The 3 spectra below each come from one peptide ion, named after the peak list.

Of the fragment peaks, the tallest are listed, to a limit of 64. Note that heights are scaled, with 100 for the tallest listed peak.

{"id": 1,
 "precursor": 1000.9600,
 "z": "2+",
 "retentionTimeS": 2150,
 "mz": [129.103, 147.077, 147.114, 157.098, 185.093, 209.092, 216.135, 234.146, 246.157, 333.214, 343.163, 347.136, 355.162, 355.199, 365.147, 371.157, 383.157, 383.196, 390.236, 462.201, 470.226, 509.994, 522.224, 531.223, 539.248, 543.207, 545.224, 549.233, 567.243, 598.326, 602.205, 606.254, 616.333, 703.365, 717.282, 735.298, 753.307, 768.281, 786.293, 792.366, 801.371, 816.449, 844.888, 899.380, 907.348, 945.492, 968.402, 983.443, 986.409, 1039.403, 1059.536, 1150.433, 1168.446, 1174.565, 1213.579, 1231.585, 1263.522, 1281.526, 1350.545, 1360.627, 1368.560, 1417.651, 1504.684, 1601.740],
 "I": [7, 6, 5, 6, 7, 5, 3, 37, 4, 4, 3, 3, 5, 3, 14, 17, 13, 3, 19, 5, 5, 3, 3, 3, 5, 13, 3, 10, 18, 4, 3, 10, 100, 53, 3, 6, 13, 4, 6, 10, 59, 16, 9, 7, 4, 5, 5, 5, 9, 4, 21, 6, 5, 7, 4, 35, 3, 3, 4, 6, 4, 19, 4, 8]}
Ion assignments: 129.103 y1-H2O; 147.114 y1; 157.098 int(GV); 185.093 int(PS); 209.092 b2-NH3; 216.135 y2-H2O; 234.146 y2; 333.214 y3; 371.157 int(PSGE); 383.157 b4-NH3; 383.196 int(PQ[+0.9840]GV); 390.236 y4; 470.226 int(PQ[+0.9840]GVS); 543.207 int(PSGEGD); 567.243 b6-NH3; 598.326 y6-H2O; 616.333 y6; 703.365 y7; 753.307 b8-NH3; 792.366 y17-H2O²⁺; 801.371 y17²⁺; 816.449 y8; 844.888 y18²⁺; 945.492 y9; 1039.403 b12-NH3; 1059.536 y11; 1168.446 b13-NH3; 1174.565 y12; 1213.579 y13-H2O; 1231.585 y13; 1281.526 b14-NH3; 1360.627 y14; 1368.560 b15-NH3; 1417.651 y15; 1504.684 y16; 1601.740 y17
Sequence: QPSSPSGEGDGGELSPQ[+0.9840]GVSK [99%]
Matched intensity: 79%
Cleavages seen: 16 of 20

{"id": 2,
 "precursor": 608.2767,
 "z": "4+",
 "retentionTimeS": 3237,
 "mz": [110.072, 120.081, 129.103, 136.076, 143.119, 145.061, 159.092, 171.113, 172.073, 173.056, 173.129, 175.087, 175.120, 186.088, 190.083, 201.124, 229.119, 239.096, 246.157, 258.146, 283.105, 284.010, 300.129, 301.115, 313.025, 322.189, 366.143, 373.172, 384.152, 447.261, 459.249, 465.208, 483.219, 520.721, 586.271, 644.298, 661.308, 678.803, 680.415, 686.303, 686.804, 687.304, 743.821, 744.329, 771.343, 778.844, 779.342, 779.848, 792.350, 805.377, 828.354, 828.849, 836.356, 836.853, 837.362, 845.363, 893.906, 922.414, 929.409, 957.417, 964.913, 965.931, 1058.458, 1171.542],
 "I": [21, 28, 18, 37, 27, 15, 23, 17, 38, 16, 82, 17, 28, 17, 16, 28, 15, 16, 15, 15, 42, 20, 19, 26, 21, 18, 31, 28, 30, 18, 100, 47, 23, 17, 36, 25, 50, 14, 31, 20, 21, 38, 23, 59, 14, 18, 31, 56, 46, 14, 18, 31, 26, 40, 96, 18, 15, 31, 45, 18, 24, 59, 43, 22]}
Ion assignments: 110.072 immonium H; 120.081 immonium F; 143.119 int(GL-CO); 145.061 int(SG); 159.092 immonium W; 171.113 int(GL); 172.073 b2; 173.129 int(TV-CO); 175.120 y1; 186.088 int(GQ); 201.124 int(TV); 229.119 int(LD); 258.146 int(SGL); 283.105 b3-NH3; 300.129 b3; 301.115 int(DAN); 322.189 y2; 373.172 int(SGLD); 384.152 b4-NH3; 459.249 y3; 465.208 y7²⁺; 483.219 b5-NH3; 520.721 y8-H2O²⁺; 586.271 y9²⁺; 644.298 b7; 661.308 y5; 678.803 y10-NH3²⁺; 687.304 y10²⁺; 744.329 y11²⁺; 771.343 y12-NH3²⁺; 779.848 y12²⁺; 792.350 y6; 828.354 y13-H2O²⁺; 828.849 y13-NH3²⁺; 837.362 y13²⁺; 893.906 y14²⁺; 922.414 y15²⁺; 929.409 y7; 957.417 y16-NH3²⁺; 965.931 y16²⁺; 1058.458 y8; 1171.542 y9
Sequence: NGQTVSGLDANW[+15.9949]LEHMSDHFR [90%]
Matched intensity: 74%
Cleavages seen: 17 of 20

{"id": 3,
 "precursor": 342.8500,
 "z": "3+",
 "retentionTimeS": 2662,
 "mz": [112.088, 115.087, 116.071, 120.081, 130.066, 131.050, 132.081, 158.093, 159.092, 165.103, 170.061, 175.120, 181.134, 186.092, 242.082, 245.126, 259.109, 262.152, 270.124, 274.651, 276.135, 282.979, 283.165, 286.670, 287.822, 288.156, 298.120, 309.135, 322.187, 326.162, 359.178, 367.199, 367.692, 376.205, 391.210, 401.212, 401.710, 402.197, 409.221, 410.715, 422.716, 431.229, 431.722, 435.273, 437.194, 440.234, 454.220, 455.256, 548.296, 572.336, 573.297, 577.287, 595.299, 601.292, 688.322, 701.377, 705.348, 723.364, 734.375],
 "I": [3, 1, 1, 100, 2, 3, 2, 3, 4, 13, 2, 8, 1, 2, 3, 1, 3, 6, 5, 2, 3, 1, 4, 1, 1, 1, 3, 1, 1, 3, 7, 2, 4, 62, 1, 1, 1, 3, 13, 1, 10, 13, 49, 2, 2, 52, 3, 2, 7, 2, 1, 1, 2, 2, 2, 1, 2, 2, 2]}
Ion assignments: 112.088 immonium R-NH3; 120.081 immonium F; 158.093 y1-NH3; 159.092 immonium W; 175.120 y1; 245.126 y2-NH3; 259.109 b2-NH3; 262.152 y2; 274.651 y4-NH3²⁺; 276.135 b2; 283.165 y4²⁺; 367.199 y5-H2O²⁺; 367.692 y5-NH3²⁺; 376.205 y5²⁺; 391.210 y3-H2O; 409.221 y3; 431.229 y6-H2O²⁺; 431.722 y6-NH3²⁺; 440.234 y6²⁺; 548.296 y4-NH3; 577.287 int(WRFS); 601.292 b4-NH3; 734.375 y5-NH3
Sequence: FQWRFSR [99%]
Matched intensity: 79%
Cleavages seen: 6 of 6

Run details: The sample is from Homo sapiens. Digestion: trypsin. Fragmentation type: HCD.